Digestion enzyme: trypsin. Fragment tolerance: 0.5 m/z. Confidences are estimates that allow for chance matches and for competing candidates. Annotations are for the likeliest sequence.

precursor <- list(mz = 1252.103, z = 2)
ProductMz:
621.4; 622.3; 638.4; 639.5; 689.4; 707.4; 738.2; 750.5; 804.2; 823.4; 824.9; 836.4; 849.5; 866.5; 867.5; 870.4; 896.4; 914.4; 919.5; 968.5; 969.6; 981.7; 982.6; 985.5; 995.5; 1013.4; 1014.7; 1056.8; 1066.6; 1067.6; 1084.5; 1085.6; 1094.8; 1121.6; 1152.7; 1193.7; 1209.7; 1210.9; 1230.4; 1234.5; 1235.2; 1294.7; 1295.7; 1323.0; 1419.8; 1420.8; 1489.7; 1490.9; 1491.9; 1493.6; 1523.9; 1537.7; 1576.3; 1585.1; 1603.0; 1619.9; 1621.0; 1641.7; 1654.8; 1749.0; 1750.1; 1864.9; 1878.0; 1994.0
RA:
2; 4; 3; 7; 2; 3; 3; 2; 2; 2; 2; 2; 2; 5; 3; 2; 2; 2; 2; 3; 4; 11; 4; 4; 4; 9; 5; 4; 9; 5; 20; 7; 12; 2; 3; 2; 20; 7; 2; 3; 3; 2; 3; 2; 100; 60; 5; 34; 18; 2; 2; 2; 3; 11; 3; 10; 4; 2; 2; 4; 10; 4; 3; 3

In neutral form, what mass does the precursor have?
Taking the proton mass 1.00728 off the m/z and then multiplying by 2 gives 2502.191 Da.

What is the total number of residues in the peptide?
Residues: 21.

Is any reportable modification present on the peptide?
Yes. Modification entry: a heavy SILAC label on K21.

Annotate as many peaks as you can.
639.5	y(5)
981.7	y(8)
1094.8	y(9)
1209.7	y(10)
1419.8	y(12)
1490.9	y(13)
1619.9	y(14)
1749.0	y(15)
1878.0	y(16)
1013.4	b(8)
1084.5	b(9)
1294.7	b(11)
1864.9	b(16)
621.4	y(5)-H2O
849.5	y(7)-NH3
1603.0	y(14)-NH3
995.5	b(8)-H2O
1066.6	b(9)-H2O
985.5	a(8)
982.6	y(8) isotope
1067.6	b(9)-H2O isotope
1085.6	b(9) isotope
1210.9	y(10) isotope
1420.8	y(12) isotope
1491.9	y(13) isotope
1621.0	y(14) isotope

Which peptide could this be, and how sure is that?
YVDTFEEEAPIDLDQVQQDLK[Label:13C(6)15N(2)] 99%

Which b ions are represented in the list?
b8, b9, b11 and b16.

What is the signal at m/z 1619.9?
For m/z 1619.9, the assignment is y(14): the last 14 residues (EAPIDLDQVQQDLK), charge 1+.

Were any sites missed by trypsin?
There are none.

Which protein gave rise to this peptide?
site-specific DNA-methyltransferase (adenine-specific) (hsdM, A0A0H3K971), residues 533 to 553.